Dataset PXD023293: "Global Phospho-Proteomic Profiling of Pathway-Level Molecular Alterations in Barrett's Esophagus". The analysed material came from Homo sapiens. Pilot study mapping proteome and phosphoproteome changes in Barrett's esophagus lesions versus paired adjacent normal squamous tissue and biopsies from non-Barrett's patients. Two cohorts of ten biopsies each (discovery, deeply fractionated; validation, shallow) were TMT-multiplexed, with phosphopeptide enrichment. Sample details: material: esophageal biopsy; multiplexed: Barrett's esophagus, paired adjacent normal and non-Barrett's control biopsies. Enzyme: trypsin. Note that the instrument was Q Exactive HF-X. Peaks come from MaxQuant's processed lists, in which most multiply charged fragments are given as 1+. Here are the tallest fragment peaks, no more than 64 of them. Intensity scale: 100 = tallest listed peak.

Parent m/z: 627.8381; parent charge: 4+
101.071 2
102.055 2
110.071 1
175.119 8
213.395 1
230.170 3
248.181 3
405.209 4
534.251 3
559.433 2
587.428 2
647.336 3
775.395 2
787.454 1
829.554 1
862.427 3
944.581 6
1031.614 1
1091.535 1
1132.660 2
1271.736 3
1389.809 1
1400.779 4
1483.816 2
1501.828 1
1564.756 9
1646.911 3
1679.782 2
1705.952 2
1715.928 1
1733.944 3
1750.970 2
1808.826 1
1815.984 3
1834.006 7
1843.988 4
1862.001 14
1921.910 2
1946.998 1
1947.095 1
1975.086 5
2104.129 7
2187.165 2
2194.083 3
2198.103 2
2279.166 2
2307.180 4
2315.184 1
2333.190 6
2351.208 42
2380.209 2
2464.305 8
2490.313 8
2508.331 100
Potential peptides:
1) [TMT6plex]-K[TMT6plex]LEDSTRETQSQLETER (0.99)
Modified residues: a TMT 6/10/11-plex tag on the N-terminus and a TMT 6/10/11-plex tag on K1 | Elemental formula: C98[13C]8H180N28[15N]2O39 | Calculated mass: 2507.3233 Da | Error: -0.0 ppm | Intensity explained: 70% | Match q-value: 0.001 | Source protein: Desmoplakin (DSP, P15924) | Organism: Homo sapiens | Observed mass: 2507.323 Da | Order not fixed by the main ion series: R7-E8, T9-Q10, T15-E16
Assignments: 101.071 Imm-Q | 102.055 Imm-E | 175.119 y1 | 230.170 whole tag | 405.209 y3 | 534.251 y4 | 559.433 a1 | 587.428 b1 | 647.336 y5 | 775.395 y6 | 829.554 b3 | 862.427 y7 | 944.581 b4 | 1031.614 b5 | 1091.535 y9 | 1132.660 b6 | 1271.736 b7-NH3 | 1400.779 b8-NH3 | 1501.828 b9-NH3 | 1564.756 y13 | 1646.911 b10 | 1679.782 y14 | 1705.952 a11 | 1715.928 b11-H2O | 1733.944 b11 | 1808.826 y15 | 1834.006 a12 | 1843.988 b12-H2O | 1862.001 b12 | 1921.910 y16 | 1947.095 a13 | 1975.086 b13 | 2104.129 b14 | 2187.165 b15-H2O | 2508.331 p